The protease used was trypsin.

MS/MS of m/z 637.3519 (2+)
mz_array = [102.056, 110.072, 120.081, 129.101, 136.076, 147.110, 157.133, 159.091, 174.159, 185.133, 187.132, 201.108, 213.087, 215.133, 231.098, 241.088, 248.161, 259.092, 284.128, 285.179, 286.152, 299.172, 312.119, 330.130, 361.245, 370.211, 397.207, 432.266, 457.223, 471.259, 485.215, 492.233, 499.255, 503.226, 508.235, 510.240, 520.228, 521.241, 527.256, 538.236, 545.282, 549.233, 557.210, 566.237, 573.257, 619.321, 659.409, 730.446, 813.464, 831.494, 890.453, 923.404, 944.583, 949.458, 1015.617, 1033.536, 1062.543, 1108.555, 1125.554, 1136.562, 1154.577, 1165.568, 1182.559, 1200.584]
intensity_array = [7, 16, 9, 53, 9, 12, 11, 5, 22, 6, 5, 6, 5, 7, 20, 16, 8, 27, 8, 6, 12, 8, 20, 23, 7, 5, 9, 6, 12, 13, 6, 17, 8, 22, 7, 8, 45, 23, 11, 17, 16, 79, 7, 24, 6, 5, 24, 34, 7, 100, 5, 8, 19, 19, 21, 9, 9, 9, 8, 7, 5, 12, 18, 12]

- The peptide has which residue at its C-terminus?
  Lysine (K)

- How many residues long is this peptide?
  A total of 12 residues.

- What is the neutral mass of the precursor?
  Neutral mass = 2 × (m/z − 1.00728) = 1272.689 Da.

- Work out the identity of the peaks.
  248.161 is y2 +TK; 361.245 is y3 +L; 659.409 is y6 +INA; 730.446 is y7 +A; 831.494 is y8 +T; 944.583 is y9 +I; 1015.617 is y10 +A; 259.092 is b2 +EE; 330.130 is b3 +A; 312.119 is b3-18; 102.056 is a1; 231.098 is a2; 299.172 is AIN internal; 370.211 is AINA internal

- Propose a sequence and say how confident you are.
    EEAITAINALTK, 0.99

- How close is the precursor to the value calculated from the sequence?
  A theoretical m/z of 637.3535 puts the error at -2.6 ppm.

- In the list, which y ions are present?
  y2, y3, y6, y7, y8, y9 and y10.

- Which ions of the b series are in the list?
  b2 and b3.